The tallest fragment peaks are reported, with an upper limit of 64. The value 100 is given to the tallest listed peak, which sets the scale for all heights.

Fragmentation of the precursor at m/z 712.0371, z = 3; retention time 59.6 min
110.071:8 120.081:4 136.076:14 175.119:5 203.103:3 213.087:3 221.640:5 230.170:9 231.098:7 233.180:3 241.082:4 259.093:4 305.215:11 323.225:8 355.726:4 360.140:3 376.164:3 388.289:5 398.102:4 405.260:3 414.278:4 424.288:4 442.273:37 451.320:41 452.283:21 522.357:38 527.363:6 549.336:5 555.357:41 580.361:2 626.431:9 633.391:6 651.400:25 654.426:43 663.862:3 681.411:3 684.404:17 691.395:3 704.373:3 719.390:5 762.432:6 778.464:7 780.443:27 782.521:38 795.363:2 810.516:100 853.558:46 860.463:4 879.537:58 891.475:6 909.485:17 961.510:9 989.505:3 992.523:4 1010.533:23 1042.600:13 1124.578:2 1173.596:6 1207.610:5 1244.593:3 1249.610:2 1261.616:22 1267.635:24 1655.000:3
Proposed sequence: (tmtpro)-HLVGVC(triox)YTEEEAK(tmtpro)
Probability: 90%
Monoisotopic mass: 2133.0909 Da | Error: -0.7 ppm | Matched intensity: 65% | Protein: Cytochrome c-1 (Cyc1, D3ZFQ8) | Position in protein: 135-147 | Taxon: Rattus norvegicus
Peaks accounted for: 110.071 imm(H), 136.076 imm(Y), 203.103 int TE-28, 213.087 int TE-18, 221.640 b1^2, 231.098 int TE, 241.082 int EE-18, 259.093 int EE, 305.215 intact tag, 360.140 int TEE, 414.278 a1, 442.273 b1, 451.320 y1, 522.357 y2, 527.363 a2, 555.357 b2, 626.431 a3, 633.391 y3-18, 651.400 y3, 654.426 b3, 762.432 y4-18, 780.443 y4, 782.521 a5, 810.516 b5, 891.475 y5-18, 909.485 y5, 961.510 b6, 992.523 y6-18, 1010.533 y6, 1124.578 b7, 1173.596 y7, 1207.610 b8-18

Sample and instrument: Organism(s): Rattus norvegicus. Experimental condition: material: hippocampus; time: young adult (8 weeks old at start); tmt mix: ethanol gavage and water gavage rats; fraction: 19. Enzymatic digestion was performed using trypsin. Acquired on Q Exactive HF.